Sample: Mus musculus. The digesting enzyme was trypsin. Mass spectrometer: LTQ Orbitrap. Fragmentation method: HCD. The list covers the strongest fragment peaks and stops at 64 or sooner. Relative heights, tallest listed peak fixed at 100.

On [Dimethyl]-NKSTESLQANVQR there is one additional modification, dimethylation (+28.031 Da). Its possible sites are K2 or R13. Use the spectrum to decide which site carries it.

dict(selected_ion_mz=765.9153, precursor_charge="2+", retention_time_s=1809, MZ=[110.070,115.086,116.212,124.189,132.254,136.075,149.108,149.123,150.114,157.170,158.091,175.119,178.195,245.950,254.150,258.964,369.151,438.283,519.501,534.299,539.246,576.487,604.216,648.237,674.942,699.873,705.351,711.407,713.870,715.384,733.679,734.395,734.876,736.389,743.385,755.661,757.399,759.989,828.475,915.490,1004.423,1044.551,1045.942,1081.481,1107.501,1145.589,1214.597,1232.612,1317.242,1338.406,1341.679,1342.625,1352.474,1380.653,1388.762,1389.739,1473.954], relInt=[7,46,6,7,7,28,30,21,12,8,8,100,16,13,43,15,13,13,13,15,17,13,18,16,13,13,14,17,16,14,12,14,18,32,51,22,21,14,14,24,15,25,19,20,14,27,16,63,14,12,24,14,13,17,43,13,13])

The location is K2: [Dimethyl]-NK[Dimethyl]STESLQANVQR. K2 accounts for y1 at 175.119, y10 at 1145.589 and y11 at 1232.612, which R13 cannot do.

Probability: 90%
Annotated peaks: y1 = 175.119, y6 = 715.384, y7 = 828.475, y8 = 915.490, y9 = 1044.551, y10 = 1145.589, y11 = 1232.612, y12 = 1388.762, y1-NH3 = 158.091, y11-H2O = 1214.597, a1 = 115.086, precursor-NH3++ = 757.399